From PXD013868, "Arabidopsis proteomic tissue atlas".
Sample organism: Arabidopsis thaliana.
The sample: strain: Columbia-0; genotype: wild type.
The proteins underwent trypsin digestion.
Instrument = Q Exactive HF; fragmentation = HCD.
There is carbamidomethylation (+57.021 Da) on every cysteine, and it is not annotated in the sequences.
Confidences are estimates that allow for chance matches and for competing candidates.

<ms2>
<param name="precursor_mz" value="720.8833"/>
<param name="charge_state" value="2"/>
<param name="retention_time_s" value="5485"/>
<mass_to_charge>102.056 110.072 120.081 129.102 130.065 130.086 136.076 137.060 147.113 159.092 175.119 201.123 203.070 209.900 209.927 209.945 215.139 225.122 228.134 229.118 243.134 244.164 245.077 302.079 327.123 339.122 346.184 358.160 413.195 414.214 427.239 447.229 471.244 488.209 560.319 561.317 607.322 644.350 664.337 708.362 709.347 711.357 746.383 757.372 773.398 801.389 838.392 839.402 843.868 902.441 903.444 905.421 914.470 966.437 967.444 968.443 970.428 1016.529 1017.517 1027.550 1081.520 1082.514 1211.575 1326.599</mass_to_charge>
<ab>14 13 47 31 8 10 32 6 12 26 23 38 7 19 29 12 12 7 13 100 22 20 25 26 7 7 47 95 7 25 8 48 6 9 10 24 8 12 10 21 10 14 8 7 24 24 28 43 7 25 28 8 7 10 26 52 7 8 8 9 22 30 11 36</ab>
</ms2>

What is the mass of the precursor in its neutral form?
The m/z less the proton mass (1.00728), all multiplied by 2, is 1439.752 Da.

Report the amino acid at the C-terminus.
Residue: lysine (K).

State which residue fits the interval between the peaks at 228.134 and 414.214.
Between the peaks lies a gap of 186.080, matching tryptophan (W), for which the residue mass is 186.079.

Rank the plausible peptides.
{"LNWLLHFGESPK": 0.99}

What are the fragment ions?
y1+ = 147.11, y2+ = 244.16, y6+ = 664.34, y7+ = 801.39, y8+ = 914.47, y9+ = 1027.55, y10++ = 607.32, b2+ = 228.13, b3+ = 414.21, y1-H2O+ = 129.10, y1-NH3+ = 130.09, imm E = 102.06, imm H = 110.07, imm F = 120.08, imm W = 159.09

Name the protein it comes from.
2-hydroxyacyl-CoA lyase (HACL, Q9LF46), residues 286 to 297; number of other genes with the same peptide: 2.